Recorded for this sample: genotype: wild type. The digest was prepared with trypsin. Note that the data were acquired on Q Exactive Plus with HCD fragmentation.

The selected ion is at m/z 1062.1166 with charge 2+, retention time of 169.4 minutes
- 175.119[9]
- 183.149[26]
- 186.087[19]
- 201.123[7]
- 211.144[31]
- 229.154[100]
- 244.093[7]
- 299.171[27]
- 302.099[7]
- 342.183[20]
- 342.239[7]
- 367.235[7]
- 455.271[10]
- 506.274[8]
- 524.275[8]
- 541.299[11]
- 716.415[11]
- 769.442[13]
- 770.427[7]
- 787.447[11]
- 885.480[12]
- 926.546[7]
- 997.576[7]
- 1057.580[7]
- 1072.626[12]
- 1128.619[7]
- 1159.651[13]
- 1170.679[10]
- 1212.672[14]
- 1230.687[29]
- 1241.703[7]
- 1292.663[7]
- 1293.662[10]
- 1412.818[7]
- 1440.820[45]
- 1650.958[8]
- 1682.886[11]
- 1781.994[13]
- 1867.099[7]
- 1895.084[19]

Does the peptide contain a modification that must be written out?
No, nothing to report.

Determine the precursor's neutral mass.
In daltons, 2122.219, from (m/z − 1.00728) × 2.

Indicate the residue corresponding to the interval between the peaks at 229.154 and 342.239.
It works out to 113.085, which fits leucine or isoleucine (L/I) (residue mass 113.084).

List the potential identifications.
1) ANLLEIAPHLSAPLPIMLPL [0.99]

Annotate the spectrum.
229.154: y2+
1440.820: b14+
211.144: y2-H2O+
1230.687: b12+
299.171: b3+
342.183: internal PIM
186.087: b2+
1895.084: b18+
1212.672: b12-H2O+
1781.994: b17+
769.442: b15++
1159.651: b11+
1072.626: b10+
541.299: b5+
455.271: y4-H2O+
1650.958: b16+
506.274: internal PHLSA
524.275: b5-NH3+
342.239: y3+
1412.818: a14+
201.123: internal LS
1867.099: a18+

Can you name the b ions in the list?
b2, b3, b5, b10, b11, b12, b14, b15, b16, b17 and b18.

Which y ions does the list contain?
y2 and y3.